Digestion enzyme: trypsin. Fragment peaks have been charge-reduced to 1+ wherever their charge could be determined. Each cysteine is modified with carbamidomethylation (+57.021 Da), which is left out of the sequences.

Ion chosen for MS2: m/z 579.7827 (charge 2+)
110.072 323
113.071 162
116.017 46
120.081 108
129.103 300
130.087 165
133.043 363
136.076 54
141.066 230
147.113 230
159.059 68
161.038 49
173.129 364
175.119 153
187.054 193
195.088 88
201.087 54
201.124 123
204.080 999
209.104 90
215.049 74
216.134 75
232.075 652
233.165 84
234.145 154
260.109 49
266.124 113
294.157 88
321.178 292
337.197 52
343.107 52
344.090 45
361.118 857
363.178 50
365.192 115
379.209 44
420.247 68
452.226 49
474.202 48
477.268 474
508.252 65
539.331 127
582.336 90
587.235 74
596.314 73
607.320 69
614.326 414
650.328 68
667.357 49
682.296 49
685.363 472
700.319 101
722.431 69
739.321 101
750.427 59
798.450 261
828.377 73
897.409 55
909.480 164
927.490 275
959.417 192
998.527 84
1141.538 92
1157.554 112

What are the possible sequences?
CAEIAHGVSSK
Certainty: almost certain

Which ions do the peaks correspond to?
110.072: Imm-H | 129.103: y1-H2O | 130.087: y1-NH3 | 133.043: a1 | 147.113: y1 | 195.088: int. HG | 201.087: int. AE | 204.080: a2 | 209.104: int. AH | 216.134: y2-H2O | 232.075: b2 | 234.145: y2 | 266.124: int. AHG | 294.157: int. HGV | 321.178: y3 | 343.107: b3-H2O | 361.118: b3 | 365.192: int. AHGV | 379.209: int. IAHG | 420.247: y4 | 474.202: b4 | 477.268: y5 | 596.314: y6-H2O | 614.326: y6 | 667.357: y7-H2O | 682.296: b6 | 685.363: y7 | 739.321: b7 | 798.450: y8 | 909.480: y9-H2O | 927.490: y9 | 998.527: y10

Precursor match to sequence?
We calculate m/z 579.7822, so the error is +0.8 ppm.

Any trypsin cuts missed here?
None present.